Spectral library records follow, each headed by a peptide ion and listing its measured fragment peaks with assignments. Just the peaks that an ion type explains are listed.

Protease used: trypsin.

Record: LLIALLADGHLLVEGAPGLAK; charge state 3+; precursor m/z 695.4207
110.071	9 <Imm-H>
129.102	25 <y(1)-18>
130.086	11 <y(1)-17>
147.113	19 <y(1)>
157.133	14 <internal IA-28>
185.128	22 <internal IA>
199.180	100 <a(2)>
201.123	14 <y(2)-17>
218.149	14 <y(2)>
227.175	78 <b(2)>
229.118	8 <internal VE>
268.165	6 <internal PGL>
298.212	34 <internal LIA>
300.155	7 <internal LAD>
339.202	9 <internal APGL>
340.259	22 <b(3)>
342.202	7 <internal LVE>
383.300	7 <a(4)>
411.296	21 <b(4)>
485.307	53 <y(5)>
524.381	9 <b(5)>
613.366	21 <y(7)>
631.362	5 <y(13)^2>
724.398	19 <y(15)^2>
742.407	26 <y(8)>
780.939	20 <y(16)^2>
837.481	15 <y(17)^2>
841.476	25 <y(9)>
873.003	21 <y(18)^2>
929.541	18 <y(19)^2>
954.561	32 <y(10)>
1067.642	13 <y(11)>
1376.751	6 <y(14)>
1447.782	6 <y(15)>
Confidence in the match: 0.99

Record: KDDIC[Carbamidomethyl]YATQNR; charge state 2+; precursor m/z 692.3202
244.129	33 <b(2)>
518.267	32 <y(4)>
589.306	34 <y(5)>
683.807	27 <parent-17^2>
752.370	41 <y(6)>
912.400	100 <y(7)>
1140.503	25 <y(9)>
1255.526	27 <y(10)>
Confidence in the match: 0.99

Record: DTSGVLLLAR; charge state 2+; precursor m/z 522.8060
158.092	9 <y(1)-17>
175.119	50 <y(1)>
189.087	47 <a(2)>
199.071	29 <b(2)-18>
217.081	21 <b(2)>
226.118	11 <internal SGV-18>
244.129	11 <internal SGV>
246.156	16 <y(2)>
286.103	14 <b(3)-18>
343.124	19 <b(4)-18>
359.239	24 <y(3)>
472.323	44 <y(4)>
585.407	100 <y(5)>
684.474	18 <y(6)>
741.496	51 <y(7)>
828.527	86 <y(8)>
Confidence in the match: 0.99

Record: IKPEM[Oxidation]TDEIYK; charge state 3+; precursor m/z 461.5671
102.055	4 <Imm-E>
129.102	100 <y(1)-18>
130.086	19 <y(1)-17>
136.075	28 <Imm-Y>
147.113	27 <y(1)>
242.186	6 <b(2)>
292.165	5 <y(2)-18>
310.175	28 <y(2)>
346.124	5 <internal TDE>
358.160	4 <internal DEI>
374.138	6 <internal PEM[Oxidation]>
423.260	7 <y(3)>
534.292	7 <y(4)-18>
552.302	11 <y(4)>
562.251	9 <y(9)-18^2>
571.258	9 <y(9)^2>
590.212	5 <internal PEM[Oxidation]TD>
603.307	8 <y(10)-64^2>
626.302	8 <y(10)-18^2>
635.304	15 <y(10)^2>
667.328	11 <y(5)>
768.378	10 <y(6)>
851.413	5 <y(7)-64>
960.434	6 <b(8)>
1077.503	4 <y(9)-64>
1141.504	5 <y(9)>
Confidence in the match: 0.99

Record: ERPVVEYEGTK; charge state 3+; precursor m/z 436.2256
102.055	26 <a(1)>
129.102	45 <y(1)-18>
130.086	21 <y(1)-17>
136.075	50 <Imm-Y>
147.113	31 <y(1)>
248.160	12 <y(2)>
268.140	10 <b(2)-18>
269.124	18 <b(2)-17>
286.151	21 <b(2)>
305.181	42 <y(3)>
365.193	8 <b(3)-18>
416.213	23 <y(4)-18>
434.223	24 <y(4)>
454.276	40 <a(4)>
464.261	23 <b(4)-18>
482.271	100 <b(4)>
553.344	25 <a(5)>
563.328	8 <b(5)-18>
581.339	37 <b(5)>
597.286	38 <y(5)>
682.385	7 <a(6)>
708.317	28 <y(6)-18>
710.384	16 <b(6)>
726.328	35 <y(6)>
Confidence in the match: 0.99

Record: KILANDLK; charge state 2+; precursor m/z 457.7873
101.108	4 <a(1)>
129.102	100 <y(1)-18>
130.086	13 <y(1)-17>
147.113	29 <y(1)>
214.191	5 <a(2)>
224.176	5 <b(2)-18>
225.160	8 <b(2)-17>
242.186	11 <b(2)>
260.197	38 <y(2)>
301.114	14 <internal AND>
327.275	3 <a(3)>
343.162	5 <internal NDL>
355.270	4 <b(3)>
375.223	4 <y(3)>
414.198	21 <internal LAND>
449.274	4 <parent-17^2>
489.266	8 <y(4)>
560.304	24 <y(5)>
638.352	7 <b(6)-17>
655.377	14 <b(6)>
673.387	63 <y(6)>
786.471	27 <y(7)>
Confidence in the match: 0.99